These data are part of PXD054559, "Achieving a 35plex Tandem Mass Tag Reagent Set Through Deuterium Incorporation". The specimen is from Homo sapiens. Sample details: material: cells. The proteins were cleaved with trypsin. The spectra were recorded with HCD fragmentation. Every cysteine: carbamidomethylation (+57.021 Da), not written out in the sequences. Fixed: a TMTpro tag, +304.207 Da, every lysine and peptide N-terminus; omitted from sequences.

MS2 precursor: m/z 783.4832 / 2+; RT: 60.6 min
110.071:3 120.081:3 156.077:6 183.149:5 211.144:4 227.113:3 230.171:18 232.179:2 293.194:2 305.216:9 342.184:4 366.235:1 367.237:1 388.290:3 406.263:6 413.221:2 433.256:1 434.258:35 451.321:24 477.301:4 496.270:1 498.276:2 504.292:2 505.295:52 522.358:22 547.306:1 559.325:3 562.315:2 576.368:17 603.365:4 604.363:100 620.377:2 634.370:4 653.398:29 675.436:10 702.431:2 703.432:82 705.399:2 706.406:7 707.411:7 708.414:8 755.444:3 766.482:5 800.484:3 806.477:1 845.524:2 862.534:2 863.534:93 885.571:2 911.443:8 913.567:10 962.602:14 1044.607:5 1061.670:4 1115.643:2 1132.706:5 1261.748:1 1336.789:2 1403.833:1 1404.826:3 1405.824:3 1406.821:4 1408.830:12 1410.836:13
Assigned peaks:
y1 +K: 451.321
y2 +A: 522.358
y3 +M: 653.398
y4 +I: 766.482
y5 +P: 863.534
y6 +V: 962.602
y7 +V: 1061.670
y8 +A: 1132.706
b1 +E: 434.258
b2 +A: 505.295
b3 +V: 604.363
b4 +V: 703.432
b5 +P: 800.484
b6 +I: 913.567
b7 +M: 1044.607
b8 +A: 1115.643
a1: 406.263
a2: 477.301
a3: 576.368
a4: 675.436
a6: 885.571
internal PI-CO: 183.149
internal PI: 211.144
internal PIM: 342.184
internal AVVP: 367.237
internal PIMA: 413.221
cleaved tag: 305.216
Candidate sequences: {"EAVVPIMAK": "almost certain, 99%"}
Modifications: only the fixed ones | Elemental formula: C59[13C]14H126N12[15N]4O18S | Theoretical neutral mass: 1564.9508 Da | Explained intensity: 79% | Bond coverage: 8 of 8 | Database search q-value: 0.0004 | Protein match: Lysosomal thioesterase PPT2 (PPT2, Q9UMR5) | Species: Homo sapiens | Precursor neutral mass: 1564.952 Da | Order not fixed by the main ion series: none